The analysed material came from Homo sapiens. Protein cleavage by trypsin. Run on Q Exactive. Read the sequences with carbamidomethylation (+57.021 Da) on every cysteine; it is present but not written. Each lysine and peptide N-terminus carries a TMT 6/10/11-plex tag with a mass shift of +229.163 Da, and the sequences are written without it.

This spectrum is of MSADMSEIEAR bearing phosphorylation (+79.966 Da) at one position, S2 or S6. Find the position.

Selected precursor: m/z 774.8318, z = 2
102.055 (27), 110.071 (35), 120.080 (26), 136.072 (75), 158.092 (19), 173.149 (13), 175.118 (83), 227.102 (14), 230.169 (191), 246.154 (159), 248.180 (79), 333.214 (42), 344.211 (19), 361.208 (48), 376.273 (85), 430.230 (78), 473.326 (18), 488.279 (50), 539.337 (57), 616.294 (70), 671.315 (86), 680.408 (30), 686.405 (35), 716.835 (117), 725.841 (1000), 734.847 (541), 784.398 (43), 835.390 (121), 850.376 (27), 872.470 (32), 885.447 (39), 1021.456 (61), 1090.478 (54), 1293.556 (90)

The observation of y7 at 835.390 and y9 at 1021.456 is consistent with S2 and inconsistent with S6. S2 is the modified position, so the peptide reads MS[+79.9663]ADMSEIEAR.

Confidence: 99%
Annotated peaks: 175.118 is y1 | 246.154 is y2 | 488.279 is y4 | 835.390 is y7 | 1021.456 is y9 | 361.208 is b1 | 158.092 is y1-NH3 | 1090.478 is y10-H3PO4 | 430.230 is b2-H3PO4 | 616.294 is b4-H3PO4 | 333.214 is a1 | 725.841 is p-H3PO4^2 | 102.055 is imm E | 230.169 is intact tag